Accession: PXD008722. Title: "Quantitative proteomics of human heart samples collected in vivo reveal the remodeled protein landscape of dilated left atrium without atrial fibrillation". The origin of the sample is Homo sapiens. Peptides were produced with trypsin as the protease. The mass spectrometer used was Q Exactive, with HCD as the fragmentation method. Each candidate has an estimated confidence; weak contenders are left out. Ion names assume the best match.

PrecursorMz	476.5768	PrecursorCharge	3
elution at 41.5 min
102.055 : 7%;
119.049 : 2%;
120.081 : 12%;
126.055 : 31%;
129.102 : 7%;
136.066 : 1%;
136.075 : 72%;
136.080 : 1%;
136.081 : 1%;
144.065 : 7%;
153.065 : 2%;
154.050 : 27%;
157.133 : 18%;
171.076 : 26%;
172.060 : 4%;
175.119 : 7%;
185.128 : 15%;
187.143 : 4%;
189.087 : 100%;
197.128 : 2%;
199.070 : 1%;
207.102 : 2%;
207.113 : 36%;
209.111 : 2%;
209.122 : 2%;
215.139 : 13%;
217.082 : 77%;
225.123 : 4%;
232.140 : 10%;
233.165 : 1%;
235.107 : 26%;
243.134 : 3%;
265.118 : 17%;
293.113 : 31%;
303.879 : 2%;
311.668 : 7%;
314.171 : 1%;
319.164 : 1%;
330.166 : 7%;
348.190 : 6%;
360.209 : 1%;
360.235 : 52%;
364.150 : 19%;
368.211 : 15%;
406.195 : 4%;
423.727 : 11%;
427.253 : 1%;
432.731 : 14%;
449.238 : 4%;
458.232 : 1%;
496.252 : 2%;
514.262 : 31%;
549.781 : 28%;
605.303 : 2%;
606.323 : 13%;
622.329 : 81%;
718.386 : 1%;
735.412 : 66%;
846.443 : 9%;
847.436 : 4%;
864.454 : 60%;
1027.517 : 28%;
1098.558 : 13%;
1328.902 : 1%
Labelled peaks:
175.119,y1
232.140,y2
360.235,y3
622.329,y5
311.668,y5++
735.412,y6
368.211,y6++
864.454,y7
432.731,y7++
1027.517,y8
514.262,y8++
1098.558,y9
549.781,y9++
606.323,y10++
217.082,b2
330.166,b3
458.232,y4-NH3
605.303,y5-NH3
718.386,y6-NH3
846.443,y7-H2O
847.436,y7-NH3
423.727,y7-H2O++
199.070,b2-H2O
189.087,a2
157.133,int LA-CO
185.128,int LA
207.113,int AY-CO
215.139,int EL-CO
225.123,int EL-H2O
235.107,int AY
243.134,int EL
265.118,int YE-CO
293.113,int YE
314.171,int ELA
348.190,int LAY
364.150,int AYE
406.195,int YEI
102.055,immonium E
120.081,immonium F
136.075,immonium Y
First choice: SELAYEIFDKGR
Match confidence: 0.99
Other candidates: none found
Modifications: none
Formula: C64H98N16O21
Error: -0.5 ppm
Explained intensity: 87%
Bonds covered: 9 of 11
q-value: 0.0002
From protein: Myomesin-2 (MYOM2, P54296)
Location: 1020-1031
Protein's organism: Homo sapiens
Neutral mass: 1426.709 Da